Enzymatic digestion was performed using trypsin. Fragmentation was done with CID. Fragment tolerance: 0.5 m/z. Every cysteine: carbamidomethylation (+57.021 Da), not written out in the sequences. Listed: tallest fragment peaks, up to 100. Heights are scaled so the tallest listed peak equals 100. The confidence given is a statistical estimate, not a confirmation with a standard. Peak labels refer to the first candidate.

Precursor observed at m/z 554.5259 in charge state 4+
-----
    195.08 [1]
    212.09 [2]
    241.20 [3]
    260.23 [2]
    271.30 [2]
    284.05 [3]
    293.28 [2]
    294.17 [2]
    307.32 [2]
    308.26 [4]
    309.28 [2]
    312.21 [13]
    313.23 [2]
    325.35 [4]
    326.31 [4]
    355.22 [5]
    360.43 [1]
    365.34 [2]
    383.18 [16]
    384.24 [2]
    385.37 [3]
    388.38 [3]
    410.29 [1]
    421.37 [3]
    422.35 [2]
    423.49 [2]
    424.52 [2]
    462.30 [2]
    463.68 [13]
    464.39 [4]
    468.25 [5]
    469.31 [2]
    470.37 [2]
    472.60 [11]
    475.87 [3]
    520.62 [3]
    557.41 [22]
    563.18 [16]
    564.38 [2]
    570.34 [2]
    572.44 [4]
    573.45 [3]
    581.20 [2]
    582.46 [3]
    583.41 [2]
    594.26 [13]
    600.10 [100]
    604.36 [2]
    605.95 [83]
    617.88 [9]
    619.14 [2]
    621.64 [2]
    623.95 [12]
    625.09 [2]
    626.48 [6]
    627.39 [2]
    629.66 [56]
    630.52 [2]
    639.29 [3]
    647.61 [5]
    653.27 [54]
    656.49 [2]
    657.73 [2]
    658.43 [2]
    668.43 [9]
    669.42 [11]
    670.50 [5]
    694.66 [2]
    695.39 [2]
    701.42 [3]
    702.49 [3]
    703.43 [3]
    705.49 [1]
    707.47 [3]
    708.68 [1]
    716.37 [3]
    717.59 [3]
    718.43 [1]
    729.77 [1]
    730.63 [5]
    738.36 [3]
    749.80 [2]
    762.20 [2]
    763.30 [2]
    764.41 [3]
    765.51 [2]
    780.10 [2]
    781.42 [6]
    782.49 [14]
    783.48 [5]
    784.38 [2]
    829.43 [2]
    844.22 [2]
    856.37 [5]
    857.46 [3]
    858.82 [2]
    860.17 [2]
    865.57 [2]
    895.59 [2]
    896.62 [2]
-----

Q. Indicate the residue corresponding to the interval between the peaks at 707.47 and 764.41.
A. For a gap of 56.94, the match is glycine (G), with residue mass 57.02.

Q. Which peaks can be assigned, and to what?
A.
mz,ion
260.23,y(2)
707.47,y(5)
764.41,y(6)
626.48,y(11)²⁺
463.68,y(12)³⁺
780.10,y(14)²⁺
563.18,y(15)³⁺
605.95,y(16)³⁺
629.66,y(17)³⁺
312.21,b(3)-H2O
639.29,b(6)-H2O
738.36,b(7)-H2O
765.51,y(6) M+1

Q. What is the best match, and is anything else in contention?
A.
- EEAAQQVAHSLTGEGHFYIK | 99%

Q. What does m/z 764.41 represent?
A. That peak, m/z 764.41, is y(6): the last 6 residues (GHFYIK), charge 1+.

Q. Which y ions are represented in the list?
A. y2, y5, y6, y11, y12, y14, y15, y16 and y17.

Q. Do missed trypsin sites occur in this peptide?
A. There are none.

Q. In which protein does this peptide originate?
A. 3-oxoacyl-[acyl-carrier-protein] reductase (B9G79_09045, A0A1Z3N8A1, Bdellovibrio bacteriovorus), residues 43 to 62.